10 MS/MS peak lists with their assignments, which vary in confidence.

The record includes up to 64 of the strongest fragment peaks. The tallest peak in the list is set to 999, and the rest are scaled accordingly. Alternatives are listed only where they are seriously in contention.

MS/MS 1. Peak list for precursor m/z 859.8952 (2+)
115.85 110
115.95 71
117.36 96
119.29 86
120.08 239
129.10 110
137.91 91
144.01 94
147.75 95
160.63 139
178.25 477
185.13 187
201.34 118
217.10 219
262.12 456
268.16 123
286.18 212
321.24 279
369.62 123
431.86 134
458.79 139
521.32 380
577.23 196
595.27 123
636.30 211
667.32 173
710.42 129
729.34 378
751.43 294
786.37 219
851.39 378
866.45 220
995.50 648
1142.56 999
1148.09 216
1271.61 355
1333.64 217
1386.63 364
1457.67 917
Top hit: FNADEFEDMVAEK[+8.0142]R[+10.0083] (confidence 99%)
PTMs: a heavy SILAC label on K13 and a heavy SILAC label on R14
Chemical formula: C61[13C]12H109N13[15N]6O26S
Theoretical neutral mass: 1717.7737 Da
Peak identities:
y1: 185.13
y2: 321.24
y4: 521.32
y6: 751.43
y7: 866.45
y8: 995.50
y9: 1142.56
y10: 1271.61
y10²⁺: 636.30
y11: 1386.63
y12: 1457.67
y12²⁺: 729.34
b2: 262.12
b5: 577.23
imm F: 120.08

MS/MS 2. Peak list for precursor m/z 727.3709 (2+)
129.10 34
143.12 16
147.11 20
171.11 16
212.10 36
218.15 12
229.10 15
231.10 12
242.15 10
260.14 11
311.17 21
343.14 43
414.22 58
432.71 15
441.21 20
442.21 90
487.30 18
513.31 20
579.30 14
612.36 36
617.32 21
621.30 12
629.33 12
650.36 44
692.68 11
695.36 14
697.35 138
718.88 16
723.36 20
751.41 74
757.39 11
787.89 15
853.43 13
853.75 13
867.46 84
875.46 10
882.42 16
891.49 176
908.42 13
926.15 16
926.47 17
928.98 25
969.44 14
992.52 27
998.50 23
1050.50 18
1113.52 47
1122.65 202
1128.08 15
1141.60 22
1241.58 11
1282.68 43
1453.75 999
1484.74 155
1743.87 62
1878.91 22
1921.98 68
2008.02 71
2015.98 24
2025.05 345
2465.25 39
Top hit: VLQDMGLPTGAEGR[+10.0083] (confidence 90%)
PTMs: a heavy SILAC label on R14
Chemical formula: C54[13C]6H102N14[15N]4O21S
Theoretical neutral mass: 1452.7270 Da
Peak identities:
y2: 242.15
y7: 697.35
y9: 867.46
y10: 998.50
y11: 1113.52
y12: 1241.58
y12²⁺: 621.30
b7: 757.39

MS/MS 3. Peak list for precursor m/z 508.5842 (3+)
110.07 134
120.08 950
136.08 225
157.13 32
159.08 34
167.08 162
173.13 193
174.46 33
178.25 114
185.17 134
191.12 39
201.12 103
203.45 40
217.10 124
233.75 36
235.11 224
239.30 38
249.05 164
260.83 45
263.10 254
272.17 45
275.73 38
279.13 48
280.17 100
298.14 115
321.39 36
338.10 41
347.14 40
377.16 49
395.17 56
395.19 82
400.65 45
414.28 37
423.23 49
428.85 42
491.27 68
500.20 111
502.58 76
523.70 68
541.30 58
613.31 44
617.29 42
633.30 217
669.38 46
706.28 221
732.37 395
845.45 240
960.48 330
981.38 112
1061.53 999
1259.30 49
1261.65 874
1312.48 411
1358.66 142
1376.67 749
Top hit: FDSLTDLVEH[+57.0215]YK (confidence 65%); else FDSLTDLVE[+57.0215]HYK (confidence 10%)
Peak identities for the first candidate:
y4: 633.30
y5: 732.37
y6: 845.45
y6²⁺: 423.23
y7: 960.48
y8: 1061.53
y10: 1261.65
y11: 1376.67
b2: 263.10
y11-H2O: 1358.66
a2: 235.11
p-H2O³⁺: 502.58
SL-CO internal: 173.13
SL internal: 201.12
imm H: 110.07
imm F: 120.08
imm Y: 136.08

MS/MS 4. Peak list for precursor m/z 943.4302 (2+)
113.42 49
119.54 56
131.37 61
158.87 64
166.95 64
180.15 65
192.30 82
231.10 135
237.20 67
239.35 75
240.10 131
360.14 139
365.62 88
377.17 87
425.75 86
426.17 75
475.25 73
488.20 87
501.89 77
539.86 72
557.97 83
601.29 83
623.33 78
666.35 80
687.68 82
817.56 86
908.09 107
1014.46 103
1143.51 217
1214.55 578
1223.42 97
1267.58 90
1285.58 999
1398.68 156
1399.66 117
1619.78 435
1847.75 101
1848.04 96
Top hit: TEEQIAAEEAWNETEK[+8.0142] (confidence 90%)
PTMs: a heavy SILAC label on K16
Chemical formula: C73[13C]6H120N18[15N]2O33
Theoretical neutral mass: 1884.8469 Da
Peak identities:
y8: 1014.46
y9: 1143.51
y10: 1214.55
y11: 1285.58
y12: 1398.68
b2: 231.10
b3: 360.14
b4: 488.20
b5: 601.29
y11-H2O: 1267.58

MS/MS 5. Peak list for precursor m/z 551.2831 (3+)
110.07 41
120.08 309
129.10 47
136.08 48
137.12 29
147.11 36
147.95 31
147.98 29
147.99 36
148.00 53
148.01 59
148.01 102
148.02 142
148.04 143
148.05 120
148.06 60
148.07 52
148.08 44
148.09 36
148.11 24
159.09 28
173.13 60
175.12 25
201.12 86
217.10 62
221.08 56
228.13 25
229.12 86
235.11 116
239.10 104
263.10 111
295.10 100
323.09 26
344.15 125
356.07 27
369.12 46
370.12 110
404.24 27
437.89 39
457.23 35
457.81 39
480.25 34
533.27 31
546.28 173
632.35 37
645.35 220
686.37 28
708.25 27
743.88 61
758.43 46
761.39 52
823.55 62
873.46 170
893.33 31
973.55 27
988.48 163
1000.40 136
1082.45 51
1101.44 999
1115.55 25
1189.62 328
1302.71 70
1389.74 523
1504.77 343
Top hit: FDSLTDLVEH[+57.0215]YKK (confidence 65%); else FDSLTDLVEHYK[+57.0215]K (confidence 10%)
Peak identities for the first candidate:
y1: 147.11
y4: 632.35
y5: 761.39
y7: 973.55
y9: 1189.62
y10: 1302.71
y11: 1389.74
y12: 1504.77
b2: 263.10
y1-H2O: 129.10
y11-H2O²⁺: 686.37
y12-H2O²⁺: 743.88
a2: 235.11
DLVE internal: 457.23
imm H: 110.07
imm F: 120.08
imm Y: 136.08

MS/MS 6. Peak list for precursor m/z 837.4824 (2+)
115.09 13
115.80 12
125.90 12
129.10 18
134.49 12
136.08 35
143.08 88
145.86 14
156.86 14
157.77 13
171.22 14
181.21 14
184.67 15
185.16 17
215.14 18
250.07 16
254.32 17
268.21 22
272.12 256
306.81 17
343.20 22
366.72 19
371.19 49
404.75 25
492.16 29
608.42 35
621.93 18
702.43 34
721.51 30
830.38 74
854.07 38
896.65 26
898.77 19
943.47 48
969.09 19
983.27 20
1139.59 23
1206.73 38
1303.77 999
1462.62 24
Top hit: AAEVPNEELINLLLK[+8.0142] (confidence 99%)
PTMs: a heavy SILAC label on K15
Chemical formula: C69[13C]6H128N16[15N]2O24
Theoretical neutral mass: 1672.9491 Da
Peak identities:
y2: 268.21
y5: 608.42
y6: 721.51
y10: 1206.73
y11: 1303.77
b2: 143.08
b3: 272.12
b4: 371.19
a2: 115.09
a4: 343.20

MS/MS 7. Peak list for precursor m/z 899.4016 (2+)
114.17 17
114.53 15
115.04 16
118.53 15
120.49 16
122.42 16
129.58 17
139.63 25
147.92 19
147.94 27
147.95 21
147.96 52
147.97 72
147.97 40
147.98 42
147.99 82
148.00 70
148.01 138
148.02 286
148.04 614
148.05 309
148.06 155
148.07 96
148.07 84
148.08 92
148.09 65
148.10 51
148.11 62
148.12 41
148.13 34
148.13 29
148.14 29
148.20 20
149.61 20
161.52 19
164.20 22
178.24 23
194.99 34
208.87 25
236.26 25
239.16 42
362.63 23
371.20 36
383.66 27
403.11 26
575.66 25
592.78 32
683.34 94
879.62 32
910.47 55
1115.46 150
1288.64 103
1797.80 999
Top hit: YGC[+57.0215]EGPSHGGLPGASSEK[+8.0142] (confidence 60%)
Peak identities:
y3: 371.20
y7: 683.34
y10: 910.47
y14: 1288.64
b11: 1115.46
p: 1797.80

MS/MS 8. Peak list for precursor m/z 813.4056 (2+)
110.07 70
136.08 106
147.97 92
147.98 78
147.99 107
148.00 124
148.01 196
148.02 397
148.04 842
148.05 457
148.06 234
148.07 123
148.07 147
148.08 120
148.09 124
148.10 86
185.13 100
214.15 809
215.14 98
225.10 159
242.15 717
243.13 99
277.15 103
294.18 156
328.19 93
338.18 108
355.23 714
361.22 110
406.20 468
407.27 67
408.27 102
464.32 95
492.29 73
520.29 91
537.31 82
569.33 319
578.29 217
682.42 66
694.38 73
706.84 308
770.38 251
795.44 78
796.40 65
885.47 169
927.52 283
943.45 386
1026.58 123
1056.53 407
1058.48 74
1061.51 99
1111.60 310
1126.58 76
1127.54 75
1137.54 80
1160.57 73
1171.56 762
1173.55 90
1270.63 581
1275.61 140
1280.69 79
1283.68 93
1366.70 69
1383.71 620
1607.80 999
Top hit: unassigned

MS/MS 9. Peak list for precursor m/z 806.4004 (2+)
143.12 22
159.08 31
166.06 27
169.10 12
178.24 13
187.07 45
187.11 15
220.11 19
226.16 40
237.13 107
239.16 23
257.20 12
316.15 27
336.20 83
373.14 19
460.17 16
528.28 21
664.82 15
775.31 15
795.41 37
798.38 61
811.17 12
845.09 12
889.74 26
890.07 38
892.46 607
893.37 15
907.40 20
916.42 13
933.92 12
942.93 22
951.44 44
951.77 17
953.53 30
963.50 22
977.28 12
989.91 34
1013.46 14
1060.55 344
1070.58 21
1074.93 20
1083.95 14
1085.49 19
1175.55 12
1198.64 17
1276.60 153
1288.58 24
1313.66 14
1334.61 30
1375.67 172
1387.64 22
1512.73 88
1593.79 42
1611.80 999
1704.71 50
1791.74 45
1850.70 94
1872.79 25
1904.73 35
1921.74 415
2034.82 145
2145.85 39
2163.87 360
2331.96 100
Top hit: VHVTQEDFEMAVAK[+8.0142] (confidence 75%)
Peak identities:
y2: 226.16
y10: 1175.55
y11: 1276.60
y12: 1375.67
y13: 1512.73
b2: 237.13
b3: 336.20
b9: 1085.49
p: 1611.80

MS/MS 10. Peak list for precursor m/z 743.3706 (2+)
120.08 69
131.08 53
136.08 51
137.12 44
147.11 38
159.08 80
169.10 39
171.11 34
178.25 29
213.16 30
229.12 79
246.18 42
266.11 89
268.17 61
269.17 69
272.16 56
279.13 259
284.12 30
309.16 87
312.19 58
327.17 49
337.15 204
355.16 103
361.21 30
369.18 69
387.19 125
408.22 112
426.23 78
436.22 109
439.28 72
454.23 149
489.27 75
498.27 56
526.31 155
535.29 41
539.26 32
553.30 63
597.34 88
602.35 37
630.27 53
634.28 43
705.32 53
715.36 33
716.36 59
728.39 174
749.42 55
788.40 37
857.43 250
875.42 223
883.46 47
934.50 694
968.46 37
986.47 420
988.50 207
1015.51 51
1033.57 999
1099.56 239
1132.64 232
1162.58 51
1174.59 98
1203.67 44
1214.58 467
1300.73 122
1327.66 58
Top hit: SAIDLEEMASGLNK[+8.0142] (confidence 99%)
PTMs: a heavy SILAC label on K14
Chemical formula: C55[13C]6H104N14[15N]2O24S
Theoretical neutral mass: 1484.7272 Da
Peak identities:
y2: 269.17
y4: 439.28
y5: 526.31
y6: 597.34
y7: 728.39
y8: 857.43
y9: 986.47
y10: 1099.56
y11: 1214.58
y12: 1327.66
b2: 159.08
b3: 272.16
b4: 387.19
y1-H2O: 137.12
y9-H2O: 968.46
b4-H2O: 369.18
a2: 131.08

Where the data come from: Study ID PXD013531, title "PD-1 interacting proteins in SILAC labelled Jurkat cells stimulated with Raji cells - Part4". Origin (species): Homo sapiens. The study identifies proteins that interact with PD-1 in Jurkat T cells expressing Twin-Strep-tagged PD-1 after contact with SILAC heavy-labelled Raji B cells, expressing or lacking PD-L1, that present the superantigen SEE. Cells were analysed before stimulation and after 2 min of stimulation, in three independent replicates. The digesting enzyme was trypsin. Acquired on Orbitrap Fusion Lumos. Note that fragments of known charge are reported as if singly charged.